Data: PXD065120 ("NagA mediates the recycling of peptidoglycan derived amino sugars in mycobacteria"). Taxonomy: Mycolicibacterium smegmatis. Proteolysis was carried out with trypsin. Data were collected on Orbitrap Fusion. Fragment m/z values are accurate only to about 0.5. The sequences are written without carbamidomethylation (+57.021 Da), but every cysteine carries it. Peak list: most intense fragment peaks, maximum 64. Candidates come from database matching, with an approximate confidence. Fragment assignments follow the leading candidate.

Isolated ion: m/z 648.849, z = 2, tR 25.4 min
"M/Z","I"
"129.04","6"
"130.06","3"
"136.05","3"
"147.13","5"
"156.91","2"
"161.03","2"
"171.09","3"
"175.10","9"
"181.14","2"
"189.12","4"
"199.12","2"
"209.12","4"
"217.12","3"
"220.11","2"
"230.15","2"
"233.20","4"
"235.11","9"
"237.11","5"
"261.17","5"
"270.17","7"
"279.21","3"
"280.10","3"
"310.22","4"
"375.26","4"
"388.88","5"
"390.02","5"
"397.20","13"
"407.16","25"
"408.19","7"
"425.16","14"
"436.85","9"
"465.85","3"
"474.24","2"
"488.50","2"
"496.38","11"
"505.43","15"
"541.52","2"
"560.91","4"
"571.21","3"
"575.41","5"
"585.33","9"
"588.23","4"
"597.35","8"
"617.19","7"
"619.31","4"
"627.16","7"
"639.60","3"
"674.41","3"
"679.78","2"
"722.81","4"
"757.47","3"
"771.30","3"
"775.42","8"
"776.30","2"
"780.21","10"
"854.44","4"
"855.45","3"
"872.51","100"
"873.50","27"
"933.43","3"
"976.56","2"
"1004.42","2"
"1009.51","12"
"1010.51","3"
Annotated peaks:
- y8+, 872.51
- y8+ isotope, 873.50
- b4-H2O+, 407.16
- y9++, 505.43
- b4+, 425.16
- a4+, 397.20
- y9+, 1009.51
- y9-H2O++, 496.38
- y8++, 436.85
- y1+, 175.10
- y7+, 775.42
- b3-H2O+, 270.17
- y5+, 575.41
- y3+, 375.26
- y8-H2O+, 854.44
- b2+, 189.12
- y6+, 674.41
- y9+ isotope, 1010.51
- y7-H2O+, 757.47
- b2-H2O+, 171.09
- a2+, 161.03
- y7+ isotope, 776.30
Best candidate: STVHPTVAEVTR
Probability correct: 0.99
PTMs: none | Theoretical neutral mass: 1295.6834 Da | Share of listed intensity explained: 62% | Backbone bonds with an ion: 8 of 11 | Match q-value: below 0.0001 | Protein: Phosphogluconate dehydratase (edd, A0QP89) | Position in protein: 2-13 | Protein's organism: Mycolicibacterium smegmatis | Measured neutral mass: 1295.683 Da